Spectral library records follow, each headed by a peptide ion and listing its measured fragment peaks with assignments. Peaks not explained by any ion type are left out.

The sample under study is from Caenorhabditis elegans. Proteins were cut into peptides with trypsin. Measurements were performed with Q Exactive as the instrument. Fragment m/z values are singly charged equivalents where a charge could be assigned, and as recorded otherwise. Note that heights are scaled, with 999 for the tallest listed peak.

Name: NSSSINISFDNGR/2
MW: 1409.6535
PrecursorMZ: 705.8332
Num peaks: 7
174.087 158 a2
202.082 270 b2
346.183 86 y3
695.315 999 y6
808.394 154 y7
922.439 456 y8
1122.555 191 y10
Probability: 99%